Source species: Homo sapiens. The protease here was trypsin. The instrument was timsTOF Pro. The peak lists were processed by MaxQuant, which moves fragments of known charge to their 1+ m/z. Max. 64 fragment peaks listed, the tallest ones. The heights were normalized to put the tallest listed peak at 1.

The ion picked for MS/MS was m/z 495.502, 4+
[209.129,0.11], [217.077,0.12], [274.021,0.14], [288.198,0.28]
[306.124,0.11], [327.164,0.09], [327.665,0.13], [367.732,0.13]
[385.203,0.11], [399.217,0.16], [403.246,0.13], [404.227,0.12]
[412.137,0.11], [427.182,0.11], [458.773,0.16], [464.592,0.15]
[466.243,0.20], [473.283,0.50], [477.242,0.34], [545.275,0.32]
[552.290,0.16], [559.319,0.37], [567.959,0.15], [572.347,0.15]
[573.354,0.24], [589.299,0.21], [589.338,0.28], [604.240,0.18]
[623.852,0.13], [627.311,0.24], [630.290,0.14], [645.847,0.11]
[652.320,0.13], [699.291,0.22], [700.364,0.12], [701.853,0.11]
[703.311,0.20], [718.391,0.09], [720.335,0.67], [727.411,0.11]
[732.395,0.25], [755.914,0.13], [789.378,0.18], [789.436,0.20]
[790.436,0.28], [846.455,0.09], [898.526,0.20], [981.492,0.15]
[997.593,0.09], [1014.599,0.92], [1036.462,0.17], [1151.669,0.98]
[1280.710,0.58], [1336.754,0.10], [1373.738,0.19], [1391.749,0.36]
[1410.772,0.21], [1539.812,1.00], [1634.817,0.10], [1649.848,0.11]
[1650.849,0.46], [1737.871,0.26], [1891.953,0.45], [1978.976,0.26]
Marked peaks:
288.198,y2
559.319,y5
699.291,b6
898.526,y8-NH3
997.593,y9-NH3
1014.599,y9
1151.669,y10
1280.710,y11
1391.749,y12-NH3
1539.812,y13
1649.848,y14-H2O
1650.849,y14-NH3
1737.871,y15-NH3
1891.953,y16
Match: SHSQMQEHVSLRSPSIR (prob. 0.45)